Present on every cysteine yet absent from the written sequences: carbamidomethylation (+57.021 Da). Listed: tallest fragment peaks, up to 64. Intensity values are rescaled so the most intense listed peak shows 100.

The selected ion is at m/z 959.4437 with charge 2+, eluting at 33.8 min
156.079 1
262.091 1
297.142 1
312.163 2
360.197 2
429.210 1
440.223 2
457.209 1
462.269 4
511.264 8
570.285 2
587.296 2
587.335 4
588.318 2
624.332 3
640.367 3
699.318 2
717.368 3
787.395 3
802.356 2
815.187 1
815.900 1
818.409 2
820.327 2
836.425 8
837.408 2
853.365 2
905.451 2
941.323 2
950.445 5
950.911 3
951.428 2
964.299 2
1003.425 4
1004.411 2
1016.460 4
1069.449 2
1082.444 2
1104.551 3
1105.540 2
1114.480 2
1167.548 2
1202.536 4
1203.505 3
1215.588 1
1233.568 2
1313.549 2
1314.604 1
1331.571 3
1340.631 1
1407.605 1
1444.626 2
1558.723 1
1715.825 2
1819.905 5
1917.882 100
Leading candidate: M(ox)VVLQAEQS(ph)YLNEAAR (0.85) or anything else (0.15)
Monoisotopic mass: 1916.8703 Da | Precursor error: +1.3 ppm | Matched intensity: 59% | Bond coverage: 4 of 15 | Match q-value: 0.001 | Neutral mass: 1916.873 Da
Assigned peaks: 836.425 (y7), 1003.425 (y8), 1331.571 (y11), 787.395 (b7), 1082.444 (b9), 429.210 (y4-NH3), 818.409 (y7-H2O), 905.451 (y8-H3PO4), 1233.568 (y11-H3PO4), 1313.549 (y11-H2O), 570.285 (b5-NH3), 950.445 (p-H2O++), 950.911 (p-NH3++), 1917.882 (p)

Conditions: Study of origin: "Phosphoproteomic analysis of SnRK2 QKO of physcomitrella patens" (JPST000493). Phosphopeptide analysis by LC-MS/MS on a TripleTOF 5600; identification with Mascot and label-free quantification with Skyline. The sample: organism: Physcomitrella patens. Proteins were digested with trypsin. The experiment used TripleTOF 5600 as its mass spectrometer.